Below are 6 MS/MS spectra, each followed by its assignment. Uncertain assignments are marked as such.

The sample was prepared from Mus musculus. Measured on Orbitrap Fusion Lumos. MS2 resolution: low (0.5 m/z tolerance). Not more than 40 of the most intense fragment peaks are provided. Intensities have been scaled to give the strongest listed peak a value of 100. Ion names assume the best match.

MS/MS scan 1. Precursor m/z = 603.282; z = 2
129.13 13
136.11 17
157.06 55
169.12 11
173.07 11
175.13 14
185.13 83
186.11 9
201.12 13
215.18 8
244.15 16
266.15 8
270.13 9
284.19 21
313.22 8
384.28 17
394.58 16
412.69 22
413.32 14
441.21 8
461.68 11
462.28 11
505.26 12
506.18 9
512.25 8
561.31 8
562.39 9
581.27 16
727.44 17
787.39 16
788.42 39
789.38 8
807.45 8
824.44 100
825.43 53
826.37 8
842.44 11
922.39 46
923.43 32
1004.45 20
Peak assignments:
y1-H2O: 129.13
a2: 157.06
b2: 185.13
y2: 244.15
b3-H2O: 266.15
b3: 284.19
y3-H3PO4: 313.22
y4-H3PO4: 384.28
y7 2+: 413.32
y8 2+: 461.68
y5-H3PO4: 512.25
y7-H3PO4: 727.44
y7-H2O: 807.45
y8-H3PO4: 824.44
y8: 922.39
y8 iso1: 923.43
y9-NH3: 1004.45
Best match: SPVPSQQAS[+79.9663]PK
Reliability: very strong
Theoretical neutral mass: 1204.5489 Da
Backbone bonds with an ion: 4 of 10
Protein match: Protein piccolo (Pclo, Q9QYX7)
Neutral mass: 1204.549 Da

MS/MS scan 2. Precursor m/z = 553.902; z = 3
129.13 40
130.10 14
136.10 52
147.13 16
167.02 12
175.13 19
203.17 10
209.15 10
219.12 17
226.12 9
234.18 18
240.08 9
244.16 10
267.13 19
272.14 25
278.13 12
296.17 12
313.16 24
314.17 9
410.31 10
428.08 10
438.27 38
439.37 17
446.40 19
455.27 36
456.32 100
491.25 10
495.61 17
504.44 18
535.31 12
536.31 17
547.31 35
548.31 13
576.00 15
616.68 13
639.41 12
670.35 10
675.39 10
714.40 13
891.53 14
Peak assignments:
y1-H2O: 129.13
y1: 147.13
y2: 234.18
b3-H3PO4: 313.16
y8 2+: 446.40
y5: 547.31
y5 iso1: 548.31
b5: 670.35
y6: 675.39
y8: 891.53
Best match: S[+79.9663]NEQMVSEKPSESK
Reliability: very strong
Theoretical neutral mass: 1658.6859 Da
Backbone bonds with an ion: 6 of 13
Protein match: Calpastatin (Cast, P51125)
Neutral mass: 1658.684 Da

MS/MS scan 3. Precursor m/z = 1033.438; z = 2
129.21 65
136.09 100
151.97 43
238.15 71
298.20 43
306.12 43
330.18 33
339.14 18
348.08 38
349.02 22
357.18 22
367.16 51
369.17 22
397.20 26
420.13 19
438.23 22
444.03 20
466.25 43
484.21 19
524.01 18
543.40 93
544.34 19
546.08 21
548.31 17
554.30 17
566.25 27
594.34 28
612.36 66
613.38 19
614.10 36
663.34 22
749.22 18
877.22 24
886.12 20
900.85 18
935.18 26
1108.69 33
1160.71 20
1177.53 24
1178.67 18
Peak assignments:
y1-H2O: 129.21
b3-H3PO4: 238.15
y3-H2O: 357.18
b4-H3PO4: 367.16
b5-H3PO4: 466.25
y5: 543.40
y5 iso1: 544.34
b5-H2O: 546.08
b6-H3PO4: 594.34
y6-H3PO4: 612.36
y6-H3PO4 iso1: 613.38
y16 2+ or y17-H3PO4 2+: 900.85
y11-H3PO4: 1108.69
Best match: S[+79.9663]PAEVKS[+79.9663]PAEAKS[+79.9663]PAEVK at M+1
Reliability: very strong
Theoretical neutral mass: 2063.8619 Da
Backbone bonds with an ion: 1 of 17
Protein match: Neurofilament heavy polypeptide (Nefh, P19246)
Neutral mass: 2064.861 Da (M+1 peak)

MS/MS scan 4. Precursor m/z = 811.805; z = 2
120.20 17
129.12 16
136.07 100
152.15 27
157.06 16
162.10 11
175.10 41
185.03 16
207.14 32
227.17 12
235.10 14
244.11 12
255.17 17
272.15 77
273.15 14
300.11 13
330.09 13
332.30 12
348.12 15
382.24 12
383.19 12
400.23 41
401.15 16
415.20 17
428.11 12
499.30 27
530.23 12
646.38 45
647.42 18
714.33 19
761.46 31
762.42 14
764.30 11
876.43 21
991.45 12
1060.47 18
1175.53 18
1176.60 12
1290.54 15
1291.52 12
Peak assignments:
y1-H2O: 157.06
y1: 175.10
a2: 207.14
b2: 235.10
y2-NH3: 255.17
y2: 272.15
y3-H2O: 382.24
y3: 400.23
y4: 499.30
y5: 646.38
y5 iso1: 647.42
y6: 761.46
y6 iso1: 762.42
b7-H3PO4: 764.30
y7: 876.43
y8: 991.45
y9-H3PO4: 1060.47
y10-H3PO4: 1175.53
y10-H3PO4 iso1: 1176.60
y11-H3PO4: 1290.54
y11-H3PO4 iso1: 1291.52
Best match: FSDDS[+79.9663]DDDFVQPR
Reliability: very strong
Theoretical neutral mass: 1621.5934 Da
Backbone bonds with an ion: 9 of 12
Protein match: Transcription intermediary factor 1-alpha (Trim24, Q64127)
Neutral mass: 1621.595 Da

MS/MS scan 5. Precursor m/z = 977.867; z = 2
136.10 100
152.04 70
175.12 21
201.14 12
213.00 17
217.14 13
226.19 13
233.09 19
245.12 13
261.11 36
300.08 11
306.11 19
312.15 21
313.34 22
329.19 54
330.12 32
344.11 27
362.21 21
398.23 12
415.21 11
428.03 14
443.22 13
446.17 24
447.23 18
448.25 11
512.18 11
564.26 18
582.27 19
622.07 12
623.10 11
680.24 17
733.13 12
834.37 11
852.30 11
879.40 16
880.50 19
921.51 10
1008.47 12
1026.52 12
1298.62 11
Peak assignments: no ion series assigned
Best match: none found
Neutral mass: 1953.719 Da

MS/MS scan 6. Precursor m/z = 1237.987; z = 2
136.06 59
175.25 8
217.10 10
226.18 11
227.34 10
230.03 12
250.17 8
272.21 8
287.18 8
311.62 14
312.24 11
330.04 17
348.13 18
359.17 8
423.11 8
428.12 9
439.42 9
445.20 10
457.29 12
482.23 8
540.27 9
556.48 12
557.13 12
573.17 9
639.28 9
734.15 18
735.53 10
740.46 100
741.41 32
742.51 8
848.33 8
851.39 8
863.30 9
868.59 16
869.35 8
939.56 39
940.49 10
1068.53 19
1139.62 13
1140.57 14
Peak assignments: no ion series assigned
Best match: none found
Neutral mass: 2473.959 Da